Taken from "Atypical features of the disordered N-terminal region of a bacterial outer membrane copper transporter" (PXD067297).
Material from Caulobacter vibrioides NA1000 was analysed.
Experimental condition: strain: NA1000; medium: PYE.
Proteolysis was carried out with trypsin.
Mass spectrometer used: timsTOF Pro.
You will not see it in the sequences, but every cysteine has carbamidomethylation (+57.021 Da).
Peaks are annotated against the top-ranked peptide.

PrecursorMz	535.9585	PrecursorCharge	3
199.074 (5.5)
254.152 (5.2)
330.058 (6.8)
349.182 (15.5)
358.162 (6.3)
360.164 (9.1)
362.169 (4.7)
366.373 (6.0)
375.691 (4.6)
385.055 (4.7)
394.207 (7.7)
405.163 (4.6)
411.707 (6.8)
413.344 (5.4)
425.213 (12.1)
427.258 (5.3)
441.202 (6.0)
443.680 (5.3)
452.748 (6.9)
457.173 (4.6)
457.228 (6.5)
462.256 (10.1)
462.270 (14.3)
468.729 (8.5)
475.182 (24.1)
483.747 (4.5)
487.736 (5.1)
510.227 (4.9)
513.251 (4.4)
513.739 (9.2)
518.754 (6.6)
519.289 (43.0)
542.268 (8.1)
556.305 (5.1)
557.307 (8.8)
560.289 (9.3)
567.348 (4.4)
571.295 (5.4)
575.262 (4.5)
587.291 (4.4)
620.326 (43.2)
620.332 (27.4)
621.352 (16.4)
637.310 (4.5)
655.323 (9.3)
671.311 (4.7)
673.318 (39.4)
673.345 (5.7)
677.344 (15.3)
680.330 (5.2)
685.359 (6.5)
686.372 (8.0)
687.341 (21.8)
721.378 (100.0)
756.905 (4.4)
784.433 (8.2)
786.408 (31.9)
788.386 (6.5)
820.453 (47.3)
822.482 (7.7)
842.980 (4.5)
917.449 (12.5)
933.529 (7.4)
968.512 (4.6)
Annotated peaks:
mz,ion
349.182,y3
462.270,y4
519.289,y5
620.332,y6
721.378,y7
820.453,y8
933.529,y9
673.318,b6
786.408,b7
655.323,b6-H2O
968.512,b9-H2O
358.162,int EDI
457.228,int VEDI
475.182,int MVED
Matches:
1. VVMVEDIVTTGLSSR (almost certain, 99%)
Precursor error: +5.8 ppm | Bonds covered: 7 of 14 | Source protein: Orotate phosphoribosyltransferase (pyrE, B8H621) | Organism: Caulobacter vibrioides | Observed mass: 1604.854 Da